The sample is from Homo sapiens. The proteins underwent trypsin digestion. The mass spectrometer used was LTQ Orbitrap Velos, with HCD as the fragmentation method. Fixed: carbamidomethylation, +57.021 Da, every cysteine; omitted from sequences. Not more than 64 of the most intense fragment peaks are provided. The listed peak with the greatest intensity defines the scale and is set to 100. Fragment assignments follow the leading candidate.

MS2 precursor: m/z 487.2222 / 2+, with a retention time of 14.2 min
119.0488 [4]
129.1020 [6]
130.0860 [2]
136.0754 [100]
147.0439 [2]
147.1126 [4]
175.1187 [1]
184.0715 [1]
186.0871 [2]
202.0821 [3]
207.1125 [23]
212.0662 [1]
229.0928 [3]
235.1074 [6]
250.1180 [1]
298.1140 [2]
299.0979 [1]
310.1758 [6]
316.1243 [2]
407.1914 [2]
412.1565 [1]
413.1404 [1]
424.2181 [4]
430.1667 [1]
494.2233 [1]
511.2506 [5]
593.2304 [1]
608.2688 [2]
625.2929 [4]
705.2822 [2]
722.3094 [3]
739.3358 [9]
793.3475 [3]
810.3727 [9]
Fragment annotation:
imm Y 136.0754
a(2) 207.1125
y(7) 810.3727
y(6) 739.3358
y(2) 310.1758
y(1)-H2O 129.1020
b(2) 235.1074
y(4) 511.2506
y(1) 147.1126
y(5) 625.2929
y(3) 424.2181
NN internal 229.0928
y(6)-NH3 722.3094
NS internal 202.0821
y(7)-NH3 793.3475
y(1)-NH3 130.0860
NNS internal 316.1243
y(5)-NH3 608.2688
NNS-H2O internal 298.1140
AN internal 186.0871
y(3)-NH3 407.1914
NNSN internal 430.1667
NS-H2O internal 184.0715
y(4)-NH3 494.2233
Top hit: YANNSNYK
Estimated probability: 0.99
Mods: none | Monoisotopic mass: 972.4301 Da | Intensity explained: 93% | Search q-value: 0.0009 | Precursor neutral mass: 972.430 Da